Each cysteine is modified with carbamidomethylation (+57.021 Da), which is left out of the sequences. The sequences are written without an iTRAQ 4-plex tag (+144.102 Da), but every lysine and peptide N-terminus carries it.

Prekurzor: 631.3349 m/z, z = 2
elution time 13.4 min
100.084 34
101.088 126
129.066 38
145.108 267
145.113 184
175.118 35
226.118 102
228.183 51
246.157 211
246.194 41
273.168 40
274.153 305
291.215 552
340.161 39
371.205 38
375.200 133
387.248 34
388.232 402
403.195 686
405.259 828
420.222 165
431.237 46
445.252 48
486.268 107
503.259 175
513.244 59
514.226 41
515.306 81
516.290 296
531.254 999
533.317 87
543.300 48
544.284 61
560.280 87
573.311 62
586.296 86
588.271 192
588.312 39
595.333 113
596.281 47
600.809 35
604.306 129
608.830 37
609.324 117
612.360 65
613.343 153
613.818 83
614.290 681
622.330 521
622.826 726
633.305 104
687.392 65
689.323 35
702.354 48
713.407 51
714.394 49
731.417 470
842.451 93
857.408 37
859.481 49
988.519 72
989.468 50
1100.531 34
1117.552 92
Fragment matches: 291.22 y1 +K; 405.26 y2 +N; 533.32 y3 +Q; 731.42 y5 +TP; 859.48 y6 +Q; 988.52 y7 +E; 274.15 b1 +E; 403.20 b2 +E; 531.25 b3 +Q; 857.41 b6 +TPQ; 387.25 y2-H2O; 388.23 y2-NH3; 515.31 y3-H2O; 516.29 y3-NH3; 612.36 y4-H2O; 613.34 y4-NH3; 713.41 y5-H2O; 714.39 y5-NH3; 842.45 y6-NH3; 513.24 b3-H2O; 514.23 b3-NH3; 614.29 b4-H2O; 246.16 a1; 375.20 a2; 503.26 a3; 622.33 precursor-H2O²⁺; 622.83 precursor-NH3²⁺; 226.12 int(PQ); 340.16 int(PQN); 145.11 whole tag
Proposed peptides: {"EEQTPQNK": "99%"}
PTMs: only the fixed ones | Chemical formula: C47[13C]6H88N14[15N]2O19 | Calculated monoisotopic mass: 1260.6554 Da | Intensity explained: 77% | Cleavages seen: 6 of 7 | Species: Homo sapiens | Observed mass: 1260.655 Da | Order not fixed by the main ion series: T4-P5

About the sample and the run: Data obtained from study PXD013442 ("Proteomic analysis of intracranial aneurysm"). Species: Homo sapiens. Experimental condition: material: brain vessel tissue; groups in itraq mix: control and three intracranial aneurysm subgroups (pooled). The digesting enzyme was trypsin. Which instrument and fragmentation? LTQ Orbitrap and HCD.